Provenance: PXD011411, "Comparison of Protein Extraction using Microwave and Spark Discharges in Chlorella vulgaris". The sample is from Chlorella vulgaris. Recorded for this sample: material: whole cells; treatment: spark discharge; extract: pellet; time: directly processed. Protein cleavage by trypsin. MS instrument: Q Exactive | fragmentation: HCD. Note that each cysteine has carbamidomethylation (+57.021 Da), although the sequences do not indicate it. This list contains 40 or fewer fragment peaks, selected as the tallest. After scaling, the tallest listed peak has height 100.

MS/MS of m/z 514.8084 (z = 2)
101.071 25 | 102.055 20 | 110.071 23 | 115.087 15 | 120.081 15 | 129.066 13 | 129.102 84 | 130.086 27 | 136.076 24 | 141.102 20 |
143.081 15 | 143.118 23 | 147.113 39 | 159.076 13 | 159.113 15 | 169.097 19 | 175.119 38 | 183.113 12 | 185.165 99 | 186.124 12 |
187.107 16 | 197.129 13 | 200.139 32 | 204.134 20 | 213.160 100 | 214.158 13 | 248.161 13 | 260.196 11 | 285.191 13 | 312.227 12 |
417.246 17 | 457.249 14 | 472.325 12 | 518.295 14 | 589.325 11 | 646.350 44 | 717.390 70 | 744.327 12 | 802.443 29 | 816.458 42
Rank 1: VLVAGATGGVGK, probability 0.99
Mods: none
Elemental formula: C45H81N13O14
Precursor error: -0.3 ppm
Matched intensity: 63%
Bond coverage: 8 of 11
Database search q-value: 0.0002
Neutral mass: 1027.602 Da
Order taken from the database: V1-L2, G8-V10
Labelled peaks:
mz,ion
213.160,b2
185.165,a2
129.102,y1-H2O
717.390,y9
646.350,y8
816.458,y10
147.113,y1
130.086,y1-NH3
101.071,int. AG-CO
204.134,y2
417.246,y5
187.107,y2-NH3
518.295,y6
159.076,int. TG
129.066,int. AG
285.191,y3-H2O
312.227,b3
186.124,y2-H2O
589.325,y7